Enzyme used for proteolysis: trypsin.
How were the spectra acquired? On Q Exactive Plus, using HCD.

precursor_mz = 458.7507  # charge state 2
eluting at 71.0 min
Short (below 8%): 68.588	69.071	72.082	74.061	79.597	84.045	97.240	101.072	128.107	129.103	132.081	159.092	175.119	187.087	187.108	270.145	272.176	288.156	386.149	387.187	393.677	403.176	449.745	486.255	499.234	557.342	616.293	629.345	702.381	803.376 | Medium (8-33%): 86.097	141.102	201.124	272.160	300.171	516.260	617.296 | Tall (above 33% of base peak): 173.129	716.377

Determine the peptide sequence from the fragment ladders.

Neutral precursor mass: 915.487 Da, from m/z 458.7507 at charge 2+.

y ions in order from the C-terminus, measured from water plus a proton (19.018):
y1 175.119: +156.101 = R
y2 403.176: +228.057 = C(+125.05)
y3 516.260: +113.084 = L/I
y4 629.345: +113.085 = L/I
y5 716.377: +87.032 = S
Intact peptide (MH+) less the final y ion: 200.12 = maybe L/I + S, or T + V; order not shown

b ladder as read from the N-terminus, with a proton (1.007) as the base:
b2 201.124: +200.117 = maybe L/I + S, or T + V; order not shown
b3 288.156: +87.032 = S

Putting the steps together: <gap 200.117>SLLC[Nethylmaleimide]R. This is not a full sequence. Each L may be isoleucine.

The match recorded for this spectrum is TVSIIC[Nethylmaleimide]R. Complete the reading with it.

- TV: calculated 200.116, observed 200.117
Calculated mass 915.485 Da; observed 915.487 Da.

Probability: 0.99
Peak labels: 72.082 [V immonium], 74.061 [a1], 86.097 [L/I immonium], 173.129 [a2], 175.119 [y1], 187.108 [int VS], 201.124 [b2], 270.145 [b3-H2O], 288.156 [b3], 386.149 [y2-NH3], 403.176 [y2], 449.745 [precursor-H2O 2+], 499.234 [y3-NH3], 516.260 [y3], 629.345 [y4], 716.377 [y5]